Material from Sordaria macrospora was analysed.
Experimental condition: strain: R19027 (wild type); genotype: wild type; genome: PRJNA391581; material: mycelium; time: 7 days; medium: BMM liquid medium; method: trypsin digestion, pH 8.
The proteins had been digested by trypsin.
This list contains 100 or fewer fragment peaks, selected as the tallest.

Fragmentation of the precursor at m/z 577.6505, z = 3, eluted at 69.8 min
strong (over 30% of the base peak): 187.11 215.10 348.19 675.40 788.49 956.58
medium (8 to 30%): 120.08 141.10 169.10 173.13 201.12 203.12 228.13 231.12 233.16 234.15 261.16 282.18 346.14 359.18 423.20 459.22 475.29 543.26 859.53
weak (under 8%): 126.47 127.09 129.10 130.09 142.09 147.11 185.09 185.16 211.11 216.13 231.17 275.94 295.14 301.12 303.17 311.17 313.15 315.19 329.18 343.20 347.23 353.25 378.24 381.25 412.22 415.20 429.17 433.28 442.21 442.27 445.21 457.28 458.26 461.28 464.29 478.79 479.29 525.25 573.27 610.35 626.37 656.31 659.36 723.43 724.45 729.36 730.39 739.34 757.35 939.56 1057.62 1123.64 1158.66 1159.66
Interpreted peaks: 129.10 (y1-H2O+), 130.09 (y1-NH3+), 141.10 (internal PA-CO), 147.11 (y1+), 169.10 (internal PA), 173.13 (internal VT-CO), 187.11 (a2+), 201.12 (internal VT), 203.12 (internal VM-CO), 215.10 (b2+), 216.13 (y2-H2O+), 228.13 (internal VQ), 231.12 (internal VM), 234.15 (y2+), 282.18 (internal PAL), 311.17 (internal VQT-H2O), 329.18 (internal VQT), 343.20 (internal TQL), 346.14 (b3+), 347.23 (y3+), 359.18 (internal MVQ), 381.25 (internal PALV), 445.21 (b4+), 457.28 (y4-H2O+), 458.26 (y4-NH3+), 475.29 (y4+), 478.79 (y9++), 573.27 (b5+), 610.35 (internal PALVTQ), 656.31 (b6-H2O+), 675.40 (y6+), 757.35 (b7-H2O+), 788.49 (y7+), 859.53 (y8+), 939.56 (y9-NH3+), 956.58 (y9+), 1057.62 (y10+), 1158.66 (y11+), 1159.66 (y11+ iso1)
Proposed peptides: {"DVMVQTTPALVTQLSK": "near certain, 99%"}
Mods: none | Molecular formula: C75H131N19O25S | Precursor error: +0.7 ppm | Intensity explained: 69% | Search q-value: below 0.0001 | Taxon: Sordaria macrospora | Precursor neutral mass: 1729.930 Da | Order taken from the database: D1-V2, V11-T12